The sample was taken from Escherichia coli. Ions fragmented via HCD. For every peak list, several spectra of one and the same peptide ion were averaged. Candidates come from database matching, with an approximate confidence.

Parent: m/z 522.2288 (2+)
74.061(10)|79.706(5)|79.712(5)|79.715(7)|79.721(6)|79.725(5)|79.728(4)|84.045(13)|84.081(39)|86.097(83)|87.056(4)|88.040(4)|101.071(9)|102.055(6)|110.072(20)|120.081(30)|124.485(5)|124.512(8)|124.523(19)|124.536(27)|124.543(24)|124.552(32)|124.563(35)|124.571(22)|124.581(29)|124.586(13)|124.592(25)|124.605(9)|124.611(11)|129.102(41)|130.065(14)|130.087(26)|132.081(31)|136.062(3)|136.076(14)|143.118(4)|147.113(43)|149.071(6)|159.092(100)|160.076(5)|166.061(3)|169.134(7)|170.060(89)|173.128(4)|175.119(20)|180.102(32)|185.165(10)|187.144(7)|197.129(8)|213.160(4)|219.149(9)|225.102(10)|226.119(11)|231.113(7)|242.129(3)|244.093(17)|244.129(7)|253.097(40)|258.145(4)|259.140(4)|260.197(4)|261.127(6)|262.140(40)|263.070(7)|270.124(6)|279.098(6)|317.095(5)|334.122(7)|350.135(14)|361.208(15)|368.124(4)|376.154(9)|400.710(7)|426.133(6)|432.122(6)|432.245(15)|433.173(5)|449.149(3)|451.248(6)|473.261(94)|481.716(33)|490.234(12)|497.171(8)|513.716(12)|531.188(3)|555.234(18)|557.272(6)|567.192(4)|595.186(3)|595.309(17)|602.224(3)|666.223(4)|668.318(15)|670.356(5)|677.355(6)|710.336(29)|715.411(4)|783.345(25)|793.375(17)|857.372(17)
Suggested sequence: WM[Oxidation]DYAVDK (prob. 0.99)
Molecular formula: C47H66N10O15S
Monoisotopic mass: 1042.4430 Da
Intensity explained: 31%
Bond coverage: 7 of 7
Protein: Molybdate-binding protein ModA (modA, P37329)
Organism: Escherichia coli
Residues whose order the peaks leave open: none
Matched peaks: Imm-K-NH3 (84.08) | Imm-D (88.04) | y1-H2O (129.10) | y1-NH3 (130.09) | Imm-Y (136.08) | y1 (147.11) | Imm-W (159.09) | y2-H2O (244.13) | y2 (262.14) | b2-CH4SO (270.12) | b2 (334.12) | internal DYA (350.14) | y3 (361.21) | internal M[Oxidation]DY (426.13) | y4 (432.25) | b3 (449.15) | precursor-CH4SO 2+ (490.23) | internal M[Oxidation]DYA (497.17) | precursor-NH3 2+ (513.72) | y5 (595.31) | y6 (710.34) | y7-CH4SO (793.38) | y7 (857.37)